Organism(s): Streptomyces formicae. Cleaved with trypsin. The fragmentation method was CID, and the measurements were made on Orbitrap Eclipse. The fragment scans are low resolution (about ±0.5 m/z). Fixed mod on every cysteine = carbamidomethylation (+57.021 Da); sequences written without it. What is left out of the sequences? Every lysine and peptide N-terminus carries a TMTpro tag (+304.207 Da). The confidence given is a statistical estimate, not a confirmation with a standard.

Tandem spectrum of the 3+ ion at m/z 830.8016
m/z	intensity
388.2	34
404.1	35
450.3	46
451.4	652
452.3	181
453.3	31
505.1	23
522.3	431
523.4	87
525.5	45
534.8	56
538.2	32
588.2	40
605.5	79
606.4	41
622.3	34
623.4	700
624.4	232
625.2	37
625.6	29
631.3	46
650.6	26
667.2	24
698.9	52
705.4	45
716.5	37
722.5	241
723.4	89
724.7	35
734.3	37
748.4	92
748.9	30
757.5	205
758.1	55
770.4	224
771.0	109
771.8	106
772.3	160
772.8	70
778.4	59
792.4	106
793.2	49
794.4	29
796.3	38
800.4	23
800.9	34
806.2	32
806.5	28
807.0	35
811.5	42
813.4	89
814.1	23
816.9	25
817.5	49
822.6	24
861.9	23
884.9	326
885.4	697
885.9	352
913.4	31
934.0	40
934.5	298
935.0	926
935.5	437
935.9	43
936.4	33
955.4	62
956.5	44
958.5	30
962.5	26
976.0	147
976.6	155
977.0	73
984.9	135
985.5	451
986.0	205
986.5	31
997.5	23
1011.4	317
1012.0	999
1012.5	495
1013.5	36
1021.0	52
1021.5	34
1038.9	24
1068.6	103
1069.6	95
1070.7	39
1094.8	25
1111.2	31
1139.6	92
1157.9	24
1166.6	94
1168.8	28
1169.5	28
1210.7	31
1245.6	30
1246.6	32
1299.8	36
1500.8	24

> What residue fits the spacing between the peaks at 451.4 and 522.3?
The step is 70.9; alanine (A) has residue mass 71.0 and matches it.

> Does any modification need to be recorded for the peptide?
No.

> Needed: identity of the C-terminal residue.
The residue is lysine (K).

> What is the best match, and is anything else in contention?
FGPSVYIACQDLLVTAK 0.99

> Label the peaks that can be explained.
b14++ at 935.0, y3 at 623.4, b13++ at 885.4, y1 at 451.4, b15++ at 985.5, y2 at 522.3, y4 at 722.5, y3 isotope at 624.4, b11++ at 772.3, b15-H2O++ at 976.0, b5 at 792.4, b7 at 1068.6, b8 at 1139.6, y4 isotope at 723.4, y2 isotope at 523.4, b9 at 1299.8

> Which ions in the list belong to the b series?
b5, b7, b8, b9, b11, b13, b14 and b15.

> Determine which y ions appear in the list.
y1, y2, y3 and y4.